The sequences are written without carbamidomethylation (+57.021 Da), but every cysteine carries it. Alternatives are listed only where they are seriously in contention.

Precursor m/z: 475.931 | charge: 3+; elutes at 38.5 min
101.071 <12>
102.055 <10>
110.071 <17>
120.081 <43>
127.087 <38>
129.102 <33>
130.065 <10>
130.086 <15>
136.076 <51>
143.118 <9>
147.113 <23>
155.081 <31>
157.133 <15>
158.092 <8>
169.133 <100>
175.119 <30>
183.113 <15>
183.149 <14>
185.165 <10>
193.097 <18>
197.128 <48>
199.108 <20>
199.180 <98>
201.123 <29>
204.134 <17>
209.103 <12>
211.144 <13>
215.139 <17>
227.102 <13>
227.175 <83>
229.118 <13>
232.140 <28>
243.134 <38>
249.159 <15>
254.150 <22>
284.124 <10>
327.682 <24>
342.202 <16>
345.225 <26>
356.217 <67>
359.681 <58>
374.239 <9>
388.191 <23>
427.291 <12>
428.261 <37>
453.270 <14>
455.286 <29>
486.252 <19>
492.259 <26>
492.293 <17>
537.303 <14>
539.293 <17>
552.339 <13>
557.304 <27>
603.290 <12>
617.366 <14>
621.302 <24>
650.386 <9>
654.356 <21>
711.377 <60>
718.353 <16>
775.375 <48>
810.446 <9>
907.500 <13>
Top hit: ILEVPVGPEM[Oxidation]LGR
Assignment confidence: high
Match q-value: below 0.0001 | Protein match: ATP synthase subunit alpha (atpA, B6EHT9) | Species: Aliivibrio salmonicida | Observed mass: 1424.771 Da
Fragment annotation:
Imm-E 102.055
y1-NH3 158.092
y1 175.119
a2 199.180
b2 227.175
y2 232.140
PVG internal 254.150
GPE internal 284.124
y6-CH4SO^2 327.682
LEV internal 342.202
y3 345.225
b3 356.217
y6^2 359.681
y7^2 388.191
a4 427.291
y4-CH4SO 428.261
b4 455.286
y9^2 486.252
y4 492.259
b5 552.339
y5-CH4SO 557.304
y5-H2O 603.290
y5 621.302
y6-CH4SO 654.356
y7-CH4SO 711.377
y6 718.353
y7 775.375
y8-CH4SO 810.446
y9-CH4SO 907.500

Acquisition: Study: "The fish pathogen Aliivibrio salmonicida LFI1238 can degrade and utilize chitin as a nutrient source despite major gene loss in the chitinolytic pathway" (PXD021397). Sample origin: Aliivibrio salmonicida LFI1238. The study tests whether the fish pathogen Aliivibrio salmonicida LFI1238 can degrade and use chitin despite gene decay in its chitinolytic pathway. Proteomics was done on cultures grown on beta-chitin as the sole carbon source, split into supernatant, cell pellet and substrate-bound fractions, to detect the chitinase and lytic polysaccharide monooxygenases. The sample: strain: LFI1238; medium: minimal medium with 1% beta-chitin as sole carbon source; time: mid-exponential phase. Peptides were produced with trypsin as the protease. Mass spectrometer: Q Exactive. Fragmentation method: HCD.